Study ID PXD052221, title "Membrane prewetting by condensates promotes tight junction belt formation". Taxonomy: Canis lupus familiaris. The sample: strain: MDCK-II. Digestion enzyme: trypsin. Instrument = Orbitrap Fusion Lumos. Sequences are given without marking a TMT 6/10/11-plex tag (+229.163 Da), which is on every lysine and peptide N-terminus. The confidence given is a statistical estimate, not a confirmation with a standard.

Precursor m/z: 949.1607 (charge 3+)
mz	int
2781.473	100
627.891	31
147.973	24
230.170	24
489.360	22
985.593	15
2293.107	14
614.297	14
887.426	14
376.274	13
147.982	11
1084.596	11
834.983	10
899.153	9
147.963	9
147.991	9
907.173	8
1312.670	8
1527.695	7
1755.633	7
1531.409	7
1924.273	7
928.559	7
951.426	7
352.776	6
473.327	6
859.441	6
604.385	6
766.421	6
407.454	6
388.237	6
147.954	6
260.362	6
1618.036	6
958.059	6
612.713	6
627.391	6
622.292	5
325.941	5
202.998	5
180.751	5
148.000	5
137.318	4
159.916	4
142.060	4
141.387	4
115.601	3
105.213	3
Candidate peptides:
1. GEM(+15.99)DSSVPELEGDLRGPQVDIK - high
Elemental formula: C115[13C]8H203N29[15N]2O43S
Calculated monoisotopic mass: 2844.4581 Da
Error: +0.8 ppm
Matched intensity: 39%
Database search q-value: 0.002
Neutral mass: 2844.460 Da
Order not fixed by the main ion series: G1-D4, S5-V7, P8-E9, L10-D13, L14-R15, P17-V19
What each peak is:
230.170 → whole tag
376.274 → y1
388.237 → a2
489.360 → y2
604.385 → y3
614.297 → b4-CH4SO
627.891 → y9++
834.983 → y13++
887.426 → b7-CH4SO
928.559 → y6
951.426 → b7
985.593 → y7
1084.596 → y18++
1527.695 → b13-CH4SO
2293.107 → b20-CH4SO